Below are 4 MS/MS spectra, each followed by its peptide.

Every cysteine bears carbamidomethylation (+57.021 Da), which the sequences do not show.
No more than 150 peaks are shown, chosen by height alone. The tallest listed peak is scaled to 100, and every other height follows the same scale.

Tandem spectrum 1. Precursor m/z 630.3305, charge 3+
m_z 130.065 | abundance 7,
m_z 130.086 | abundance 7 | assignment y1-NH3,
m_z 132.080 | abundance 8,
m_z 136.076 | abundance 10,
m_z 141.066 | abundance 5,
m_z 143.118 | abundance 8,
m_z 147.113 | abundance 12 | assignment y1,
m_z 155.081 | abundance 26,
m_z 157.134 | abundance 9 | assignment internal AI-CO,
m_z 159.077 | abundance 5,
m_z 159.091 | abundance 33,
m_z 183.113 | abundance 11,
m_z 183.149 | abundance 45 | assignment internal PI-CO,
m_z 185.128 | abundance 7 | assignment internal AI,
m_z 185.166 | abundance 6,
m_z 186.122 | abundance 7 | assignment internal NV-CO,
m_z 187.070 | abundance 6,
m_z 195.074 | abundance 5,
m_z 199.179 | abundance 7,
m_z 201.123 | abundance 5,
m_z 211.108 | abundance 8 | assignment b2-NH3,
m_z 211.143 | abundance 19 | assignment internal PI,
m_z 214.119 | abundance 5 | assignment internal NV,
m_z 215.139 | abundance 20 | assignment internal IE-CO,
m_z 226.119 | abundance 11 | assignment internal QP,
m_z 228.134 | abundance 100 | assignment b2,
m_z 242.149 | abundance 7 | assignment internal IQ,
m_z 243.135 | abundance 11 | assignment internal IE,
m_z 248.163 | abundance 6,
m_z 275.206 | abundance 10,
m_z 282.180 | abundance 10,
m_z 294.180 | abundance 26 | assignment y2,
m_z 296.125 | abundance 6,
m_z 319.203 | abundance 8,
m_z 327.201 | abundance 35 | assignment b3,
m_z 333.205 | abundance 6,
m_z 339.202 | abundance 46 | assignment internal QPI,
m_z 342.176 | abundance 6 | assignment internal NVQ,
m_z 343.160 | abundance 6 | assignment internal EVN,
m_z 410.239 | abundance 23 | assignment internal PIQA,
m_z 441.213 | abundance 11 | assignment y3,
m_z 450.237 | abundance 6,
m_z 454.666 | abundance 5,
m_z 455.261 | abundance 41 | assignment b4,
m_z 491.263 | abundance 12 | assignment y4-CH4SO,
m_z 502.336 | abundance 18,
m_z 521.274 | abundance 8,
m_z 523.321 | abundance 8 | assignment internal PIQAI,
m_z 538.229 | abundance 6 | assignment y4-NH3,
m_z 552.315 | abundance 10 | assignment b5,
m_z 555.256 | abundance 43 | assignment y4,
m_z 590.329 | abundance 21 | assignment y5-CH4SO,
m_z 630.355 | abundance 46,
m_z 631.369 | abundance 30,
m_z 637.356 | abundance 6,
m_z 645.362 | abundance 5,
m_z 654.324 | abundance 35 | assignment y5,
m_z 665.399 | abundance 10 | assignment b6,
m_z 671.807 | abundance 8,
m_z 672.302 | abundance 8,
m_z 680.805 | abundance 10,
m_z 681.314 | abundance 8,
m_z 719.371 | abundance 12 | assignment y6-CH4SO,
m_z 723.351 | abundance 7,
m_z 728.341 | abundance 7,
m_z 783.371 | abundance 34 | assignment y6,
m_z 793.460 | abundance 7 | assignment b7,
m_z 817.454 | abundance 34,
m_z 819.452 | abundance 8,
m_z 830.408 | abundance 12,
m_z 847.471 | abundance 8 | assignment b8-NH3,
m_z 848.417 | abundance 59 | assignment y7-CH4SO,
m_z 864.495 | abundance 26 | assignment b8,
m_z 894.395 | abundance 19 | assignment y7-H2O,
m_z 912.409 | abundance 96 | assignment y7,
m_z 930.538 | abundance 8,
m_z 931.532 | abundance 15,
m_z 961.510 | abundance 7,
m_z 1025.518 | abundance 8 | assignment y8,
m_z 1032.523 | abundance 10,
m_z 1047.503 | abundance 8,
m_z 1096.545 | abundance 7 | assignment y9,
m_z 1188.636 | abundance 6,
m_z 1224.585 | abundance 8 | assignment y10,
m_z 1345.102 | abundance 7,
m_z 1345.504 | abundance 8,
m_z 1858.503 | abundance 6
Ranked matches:
  LNVQPIQAIEEVNM[+15.9949]FK [99%]
Matched intensity: 65%
Bond coverage: 14 of 15
Residues the ladder does not order: L1-N2

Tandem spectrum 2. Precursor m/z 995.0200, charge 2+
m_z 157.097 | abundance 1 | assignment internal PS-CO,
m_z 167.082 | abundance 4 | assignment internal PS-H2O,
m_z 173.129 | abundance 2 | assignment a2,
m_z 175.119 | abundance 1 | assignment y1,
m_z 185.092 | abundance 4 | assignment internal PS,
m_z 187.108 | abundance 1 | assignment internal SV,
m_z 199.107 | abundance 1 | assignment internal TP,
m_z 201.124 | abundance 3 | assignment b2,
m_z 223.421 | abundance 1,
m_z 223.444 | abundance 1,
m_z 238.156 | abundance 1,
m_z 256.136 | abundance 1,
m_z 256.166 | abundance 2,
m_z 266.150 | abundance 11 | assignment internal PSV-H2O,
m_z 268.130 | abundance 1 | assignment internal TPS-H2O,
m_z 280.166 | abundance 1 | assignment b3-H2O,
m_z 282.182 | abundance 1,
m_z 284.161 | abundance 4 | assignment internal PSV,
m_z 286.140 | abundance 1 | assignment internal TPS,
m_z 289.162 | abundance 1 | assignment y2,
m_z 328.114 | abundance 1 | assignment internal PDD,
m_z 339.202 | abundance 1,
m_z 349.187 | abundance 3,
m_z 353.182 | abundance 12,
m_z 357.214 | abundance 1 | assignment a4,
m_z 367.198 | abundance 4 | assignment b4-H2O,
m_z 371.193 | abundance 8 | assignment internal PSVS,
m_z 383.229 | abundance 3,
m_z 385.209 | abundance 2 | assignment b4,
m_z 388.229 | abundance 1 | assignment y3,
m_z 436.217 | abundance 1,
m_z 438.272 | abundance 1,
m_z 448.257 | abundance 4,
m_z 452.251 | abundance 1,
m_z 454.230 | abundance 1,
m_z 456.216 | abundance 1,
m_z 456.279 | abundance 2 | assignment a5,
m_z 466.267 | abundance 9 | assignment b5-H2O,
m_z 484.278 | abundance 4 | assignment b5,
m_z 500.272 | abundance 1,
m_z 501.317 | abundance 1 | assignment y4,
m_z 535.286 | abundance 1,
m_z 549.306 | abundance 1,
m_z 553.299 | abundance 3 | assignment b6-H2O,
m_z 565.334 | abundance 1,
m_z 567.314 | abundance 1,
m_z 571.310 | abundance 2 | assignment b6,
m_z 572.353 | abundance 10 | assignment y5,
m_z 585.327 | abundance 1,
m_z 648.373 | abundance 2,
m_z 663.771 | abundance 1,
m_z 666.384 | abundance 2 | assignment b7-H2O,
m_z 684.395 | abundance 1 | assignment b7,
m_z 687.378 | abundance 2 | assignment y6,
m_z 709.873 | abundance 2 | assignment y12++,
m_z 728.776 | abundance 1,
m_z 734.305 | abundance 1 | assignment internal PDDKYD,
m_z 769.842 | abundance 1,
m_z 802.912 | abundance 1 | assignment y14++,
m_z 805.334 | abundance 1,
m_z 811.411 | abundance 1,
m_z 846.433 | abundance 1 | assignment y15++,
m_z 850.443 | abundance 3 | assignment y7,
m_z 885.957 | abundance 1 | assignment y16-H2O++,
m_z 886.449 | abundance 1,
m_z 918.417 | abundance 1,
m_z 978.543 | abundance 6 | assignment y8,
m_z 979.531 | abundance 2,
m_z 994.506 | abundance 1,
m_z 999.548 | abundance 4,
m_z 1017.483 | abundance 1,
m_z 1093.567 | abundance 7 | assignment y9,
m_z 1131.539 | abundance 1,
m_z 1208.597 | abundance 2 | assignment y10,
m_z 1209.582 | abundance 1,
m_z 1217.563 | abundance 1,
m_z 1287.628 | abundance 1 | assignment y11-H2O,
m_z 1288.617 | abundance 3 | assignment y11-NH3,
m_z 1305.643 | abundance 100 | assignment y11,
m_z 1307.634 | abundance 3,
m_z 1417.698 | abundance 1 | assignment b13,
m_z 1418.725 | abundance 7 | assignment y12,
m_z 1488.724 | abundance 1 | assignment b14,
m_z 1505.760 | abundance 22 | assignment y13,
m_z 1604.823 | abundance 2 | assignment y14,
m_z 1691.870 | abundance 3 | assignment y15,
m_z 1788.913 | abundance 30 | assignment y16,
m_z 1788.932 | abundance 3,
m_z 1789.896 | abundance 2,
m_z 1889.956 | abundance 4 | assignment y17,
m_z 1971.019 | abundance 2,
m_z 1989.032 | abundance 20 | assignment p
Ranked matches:
  VTPSVSIPDDKYDALVNR [99%]
Matched intensity: 84%
Bond coverage: 17 of 17
Residues the ladder does not order: none

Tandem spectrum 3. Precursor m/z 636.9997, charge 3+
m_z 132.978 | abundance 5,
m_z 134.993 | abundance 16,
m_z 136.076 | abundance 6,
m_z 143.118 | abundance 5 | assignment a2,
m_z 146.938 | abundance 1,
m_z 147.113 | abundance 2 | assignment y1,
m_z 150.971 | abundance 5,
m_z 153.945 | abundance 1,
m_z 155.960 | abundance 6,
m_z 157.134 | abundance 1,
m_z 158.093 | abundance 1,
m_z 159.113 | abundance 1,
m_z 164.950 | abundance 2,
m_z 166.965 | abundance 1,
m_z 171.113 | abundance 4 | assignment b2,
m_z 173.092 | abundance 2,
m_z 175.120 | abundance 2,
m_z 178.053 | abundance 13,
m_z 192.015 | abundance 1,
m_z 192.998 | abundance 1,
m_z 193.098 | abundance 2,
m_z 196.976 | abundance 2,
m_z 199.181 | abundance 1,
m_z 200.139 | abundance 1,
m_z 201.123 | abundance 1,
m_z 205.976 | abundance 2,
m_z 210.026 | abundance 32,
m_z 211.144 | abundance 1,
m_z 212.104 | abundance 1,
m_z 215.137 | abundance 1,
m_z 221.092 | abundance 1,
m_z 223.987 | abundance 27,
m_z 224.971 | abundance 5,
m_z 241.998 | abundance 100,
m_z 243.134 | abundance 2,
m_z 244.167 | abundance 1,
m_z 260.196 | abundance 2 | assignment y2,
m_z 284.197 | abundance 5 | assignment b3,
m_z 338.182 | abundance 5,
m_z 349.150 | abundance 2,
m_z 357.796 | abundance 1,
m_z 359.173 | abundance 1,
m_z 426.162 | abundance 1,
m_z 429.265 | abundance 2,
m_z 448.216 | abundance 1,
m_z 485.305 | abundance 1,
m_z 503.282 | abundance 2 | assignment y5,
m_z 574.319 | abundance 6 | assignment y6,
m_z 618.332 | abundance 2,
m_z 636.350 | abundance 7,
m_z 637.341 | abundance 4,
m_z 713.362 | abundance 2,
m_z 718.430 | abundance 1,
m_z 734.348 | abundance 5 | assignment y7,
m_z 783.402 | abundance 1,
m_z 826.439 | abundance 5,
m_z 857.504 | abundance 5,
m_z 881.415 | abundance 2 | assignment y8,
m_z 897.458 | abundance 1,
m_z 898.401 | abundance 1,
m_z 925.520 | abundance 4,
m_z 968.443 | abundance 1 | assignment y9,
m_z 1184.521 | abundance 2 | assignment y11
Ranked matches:
  AVILASAVDTSFCAGADLK [90%]
Matched intensity: 11%
Bond coverage: 10 of 18
Residues the ladder does not order: A1-V2, L4-V8, D9-T10, G15-D17

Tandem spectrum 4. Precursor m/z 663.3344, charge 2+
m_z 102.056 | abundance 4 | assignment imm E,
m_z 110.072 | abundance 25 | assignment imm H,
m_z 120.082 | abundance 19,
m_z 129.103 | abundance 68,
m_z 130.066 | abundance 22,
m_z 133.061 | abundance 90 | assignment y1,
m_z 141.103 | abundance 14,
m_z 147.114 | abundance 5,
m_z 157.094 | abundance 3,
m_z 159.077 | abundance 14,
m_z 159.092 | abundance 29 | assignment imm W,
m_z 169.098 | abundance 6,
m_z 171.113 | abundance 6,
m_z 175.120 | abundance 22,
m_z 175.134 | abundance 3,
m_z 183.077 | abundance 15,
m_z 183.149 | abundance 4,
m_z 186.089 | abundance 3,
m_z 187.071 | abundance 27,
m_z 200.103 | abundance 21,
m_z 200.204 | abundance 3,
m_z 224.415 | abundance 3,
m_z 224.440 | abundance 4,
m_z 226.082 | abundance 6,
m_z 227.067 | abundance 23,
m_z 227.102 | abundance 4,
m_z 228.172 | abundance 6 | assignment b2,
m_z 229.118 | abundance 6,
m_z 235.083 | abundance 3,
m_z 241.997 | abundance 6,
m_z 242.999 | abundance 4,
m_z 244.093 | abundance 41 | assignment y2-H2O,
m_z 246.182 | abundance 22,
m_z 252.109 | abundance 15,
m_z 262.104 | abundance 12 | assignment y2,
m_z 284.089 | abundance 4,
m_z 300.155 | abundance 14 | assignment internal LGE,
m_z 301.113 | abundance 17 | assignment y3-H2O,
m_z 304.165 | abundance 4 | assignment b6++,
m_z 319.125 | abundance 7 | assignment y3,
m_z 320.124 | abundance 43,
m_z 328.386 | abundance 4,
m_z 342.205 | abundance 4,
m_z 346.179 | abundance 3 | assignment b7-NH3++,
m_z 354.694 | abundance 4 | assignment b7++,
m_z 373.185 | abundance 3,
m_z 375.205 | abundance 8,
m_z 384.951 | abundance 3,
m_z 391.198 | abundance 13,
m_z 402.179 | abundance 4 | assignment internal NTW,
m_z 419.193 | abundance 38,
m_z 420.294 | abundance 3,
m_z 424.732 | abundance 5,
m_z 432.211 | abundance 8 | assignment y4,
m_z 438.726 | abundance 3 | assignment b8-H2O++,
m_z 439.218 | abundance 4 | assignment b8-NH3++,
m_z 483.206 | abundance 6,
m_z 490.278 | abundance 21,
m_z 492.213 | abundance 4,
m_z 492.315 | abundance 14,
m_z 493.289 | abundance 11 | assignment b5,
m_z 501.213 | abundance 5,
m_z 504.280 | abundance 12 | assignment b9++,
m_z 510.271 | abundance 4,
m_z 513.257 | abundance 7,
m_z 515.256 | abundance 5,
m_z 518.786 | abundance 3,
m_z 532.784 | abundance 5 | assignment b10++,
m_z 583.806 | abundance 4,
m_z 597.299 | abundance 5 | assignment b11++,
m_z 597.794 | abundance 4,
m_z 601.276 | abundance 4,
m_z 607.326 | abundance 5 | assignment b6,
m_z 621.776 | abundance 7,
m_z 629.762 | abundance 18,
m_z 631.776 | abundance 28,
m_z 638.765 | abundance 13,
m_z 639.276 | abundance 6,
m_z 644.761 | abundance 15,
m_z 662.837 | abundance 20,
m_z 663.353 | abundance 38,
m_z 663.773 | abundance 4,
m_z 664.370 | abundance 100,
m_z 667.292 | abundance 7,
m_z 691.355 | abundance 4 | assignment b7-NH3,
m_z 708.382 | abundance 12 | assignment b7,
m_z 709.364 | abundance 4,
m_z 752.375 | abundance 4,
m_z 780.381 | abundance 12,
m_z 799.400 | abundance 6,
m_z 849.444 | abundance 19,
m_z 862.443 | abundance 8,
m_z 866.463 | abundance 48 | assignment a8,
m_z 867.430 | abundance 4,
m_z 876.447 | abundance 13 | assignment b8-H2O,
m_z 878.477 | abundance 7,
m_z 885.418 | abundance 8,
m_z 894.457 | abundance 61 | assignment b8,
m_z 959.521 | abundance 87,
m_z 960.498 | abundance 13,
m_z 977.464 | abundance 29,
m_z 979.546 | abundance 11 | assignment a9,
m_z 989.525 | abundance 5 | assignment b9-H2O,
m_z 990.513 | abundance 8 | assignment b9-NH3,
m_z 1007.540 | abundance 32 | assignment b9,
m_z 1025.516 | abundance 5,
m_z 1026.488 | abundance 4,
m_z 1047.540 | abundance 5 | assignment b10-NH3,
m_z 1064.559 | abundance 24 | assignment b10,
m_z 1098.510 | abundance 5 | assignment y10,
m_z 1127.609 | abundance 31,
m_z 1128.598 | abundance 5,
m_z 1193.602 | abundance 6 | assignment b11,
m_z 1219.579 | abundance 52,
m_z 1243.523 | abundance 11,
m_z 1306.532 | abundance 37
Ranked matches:
  KVAGHNTWLGEN [99%]
Matched intensity: 32%
Bond coverage: 8 of 11
Residues the ladder does not order: K1-V2, A3-H5

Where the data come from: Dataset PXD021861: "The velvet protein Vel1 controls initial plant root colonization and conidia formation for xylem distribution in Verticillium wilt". The sample was prepared from Verticillium dahliae JR2. Peptides were produced with trypsin as the protease. For these measurements the instrument was Q Exactive HF. Fragments with a clear isotope pattern were recalculated as singly charged ions.